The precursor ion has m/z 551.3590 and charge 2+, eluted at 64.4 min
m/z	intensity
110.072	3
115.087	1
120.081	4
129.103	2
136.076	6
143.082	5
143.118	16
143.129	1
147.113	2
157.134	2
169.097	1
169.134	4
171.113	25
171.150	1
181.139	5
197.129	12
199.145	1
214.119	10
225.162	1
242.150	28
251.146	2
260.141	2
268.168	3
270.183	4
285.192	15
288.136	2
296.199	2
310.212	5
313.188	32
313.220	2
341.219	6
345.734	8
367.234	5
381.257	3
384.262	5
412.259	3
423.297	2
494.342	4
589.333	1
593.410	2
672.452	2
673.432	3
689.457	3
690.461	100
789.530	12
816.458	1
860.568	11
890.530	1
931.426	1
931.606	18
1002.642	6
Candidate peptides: {"VAAAVPVIISR[Label:13C(6)]": 0.99}
PTMs: a heavy SILAC label on R11
Elemental formula: C44[13C]6H90N14O13
Error: +1.9 ppm
Backbone bonds with an ion: 10 of 10
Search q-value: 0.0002
Protein's organism: Homo sapiens
Neutral mass: 1100.703 Da
Fragment assignments:
mz,ion
181.14,y1+
268.17,y2+
381.26,y3+
494.34,y4+
593.41,y5+
690.46,y6+
345.73,y6++
789.53,y7+
860.57,y8+
931.61,y9+
1002.64,y10+
171.11,b2+
242.15,b3+
313.19,b4+
412.26,b5+
251.15,y2-NH3+
672.45,y6-H2O+
673.43,y6-NH3+
143.12,a2+
285.19,a4+
384.26,a5+
115.09,int AA-CO
143.08,int AA
169.13,int VP-CO
197.13,int VP
214.12,int AAA
296.20,int VPV
310.21,int PVI
367.23,int AVPV
423.30,int PVII

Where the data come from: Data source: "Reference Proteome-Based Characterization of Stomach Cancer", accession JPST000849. Organism(s): Homo sapiens. The sample: strain: SNU-1; material: cells; health: stomach cancer; fraction: fraction 7. Proteins were digested with trypsin. Spectra were acquired by HCD fragmentation; the instrument was Q Exactive.